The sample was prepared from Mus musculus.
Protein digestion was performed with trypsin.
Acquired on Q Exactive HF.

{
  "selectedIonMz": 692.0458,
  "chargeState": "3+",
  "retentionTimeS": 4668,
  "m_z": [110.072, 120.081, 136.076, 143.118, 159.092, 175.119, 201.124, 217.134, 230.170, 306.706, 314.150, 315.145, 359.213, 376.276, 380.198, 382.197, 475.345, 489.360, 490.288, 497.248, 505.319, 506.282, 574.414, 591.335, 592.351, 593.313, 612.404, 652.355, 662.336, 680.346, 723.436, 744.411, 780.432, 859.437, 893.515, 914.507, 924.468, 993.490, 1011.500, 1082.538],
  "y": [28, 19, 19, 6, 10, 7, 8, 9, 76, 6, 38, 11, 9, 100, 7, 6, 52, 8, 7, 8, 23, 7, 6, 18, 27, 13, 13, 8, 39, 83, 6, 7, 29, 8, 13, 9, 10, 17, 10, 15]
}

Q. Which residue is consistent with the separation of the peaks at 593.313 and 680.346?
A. The gap equals 87.033 and corresponds to serine (S), which has a residue mass of 87.032.

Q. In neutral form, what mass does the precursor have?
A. The m/z less the proton mass (1.00728), all multiplied by 3, is 2073.116 Da.

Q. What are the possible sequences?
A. [+229.1629]-EFSSPFSAVISTSEK[+229.1629] - 0.99

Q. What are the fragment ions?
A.
mz,ion
120.081,imm(F)
201.124,int IS
230.170,whole tag
359.213,b(1)
376.276,y(1)
505.319,y(2)
506.282,b(2)
592.351,y(3)
593.313,b(3)
652.355,a(4)
662.336,b(4)-H2O
680.346,b(4)
780.432,y(5)
893.515,y(6)
924.468,b(6)
993.490,b(7)-H2O
1011.500,b(7)
1082.538,b(8)

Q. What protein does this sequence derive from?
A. Inositol polyphosphate 1-phosphatase (Inpp1, P49442), residues 252 to 266.

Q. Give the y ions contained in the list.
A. y1, y2, y3, y5 and y6.